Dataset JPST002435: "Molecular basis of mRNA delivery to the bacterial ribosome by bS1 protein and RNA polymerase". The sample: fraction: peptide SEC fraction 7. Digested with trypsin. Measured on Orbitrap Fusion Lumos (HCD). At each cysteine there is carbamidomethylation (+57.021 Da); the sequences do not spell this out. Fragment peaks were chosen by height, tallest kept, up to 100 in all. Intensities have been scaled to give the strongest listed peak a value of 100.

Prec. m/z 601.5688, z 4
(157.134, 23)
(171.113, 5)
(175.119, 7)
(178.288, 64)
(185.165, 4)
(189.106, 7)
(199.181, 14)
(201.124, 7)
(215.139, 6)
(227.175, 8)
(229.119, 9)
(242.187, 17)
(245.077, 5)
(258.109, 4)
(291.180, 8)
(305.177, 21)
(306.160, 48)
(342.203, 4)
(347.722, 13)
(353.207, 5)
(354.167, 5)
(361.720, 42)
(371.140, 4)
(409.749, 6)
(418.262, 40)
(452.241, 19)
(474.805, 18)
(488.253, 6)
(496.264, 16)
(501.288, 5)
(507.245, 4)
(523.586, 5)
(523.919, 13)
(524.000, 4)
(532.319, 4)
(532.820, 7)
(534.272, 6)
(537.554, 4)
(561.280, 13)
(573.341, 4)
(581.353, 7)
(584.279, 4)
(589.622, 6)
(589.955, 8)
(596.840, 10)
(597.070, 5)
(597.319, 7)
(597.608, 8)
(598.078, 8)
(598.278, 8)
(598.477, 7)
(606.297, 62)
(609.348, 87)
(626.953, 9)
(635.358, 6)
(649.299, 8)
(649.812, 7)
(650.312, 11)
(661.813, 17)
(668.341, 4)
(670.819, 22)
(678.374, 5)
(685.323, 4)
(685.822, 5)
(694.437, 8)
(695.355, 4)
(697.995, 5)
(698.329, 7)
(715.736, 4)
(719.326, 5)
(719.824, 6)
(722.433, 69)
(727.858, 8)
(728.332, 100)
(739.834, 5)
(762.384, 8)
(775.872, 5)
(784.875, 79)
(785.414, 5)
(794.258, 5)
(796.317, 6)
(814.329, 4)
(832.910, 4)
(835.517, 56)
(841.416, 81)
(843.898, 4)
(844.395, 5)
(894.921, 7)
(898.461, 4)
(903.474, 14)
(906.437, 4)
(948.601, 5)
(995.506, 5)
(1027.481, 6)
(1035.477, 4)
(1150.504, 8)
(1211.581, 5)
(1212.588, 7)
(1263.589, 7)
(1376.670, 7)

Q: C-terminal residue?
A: R = arginine.

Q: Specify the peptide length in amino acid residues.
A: 20 residues.

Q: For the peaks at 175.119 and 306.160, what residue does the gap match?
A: The peaks are 131.041 apart, matching methionine (M) with residue mass 131.040.

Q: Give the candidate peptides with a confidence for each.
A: QRPNLLLLDEPTNHLDLDMR
Conf.: 99%

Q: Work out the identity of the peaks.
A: [(175.119, "y1"), (199.181, "internal-LL-CO"), (201.124, "internal-LD-CO"), (227.175, "internal-LL"), (229.119, "internal-LD"), (245.077, "internal-DE"), (305.177, "b5++"), (306.160, "y2"), (342.203, "internal-LLD"), (353.207, "b6-NH3++"), (361.720, "b6++"), (409.749, "b7-NH3++"), (418.262, "b7++"), (474.805, "b8++"), (496.264, "b4"), (507.245, "y8++"), (523.586, "y13+++"), (532.319, "b9++"), (534.272, "y4"), (561.280, "y14+++"), (581.353, "a5"), (596.840, "b10++"), (597.070, "prec-H2O++++"), (597.319, "prec-H2O++++ isotope"), (606.297, "y10++"), (609.348, "b5"), (649.299, "y5"), (661.813, "y11-H2O++"), (670.819, "y11++"), (694.437, "a6"), (719.326, "y12-H2O++"), (719.824, "y12-NH3++"), (722.433, "b6"), (728.332, "y12++"), (762.384, "y6"), (775.872, "y13-H2O++"), (784.875, "y13++"), (832.910, "y14-NH3++"), (835.517, "b7"), (841.416, "y14++"), (948.601, "b8"), (1211.581, "y10"), (1212.588, "y10 isotope")]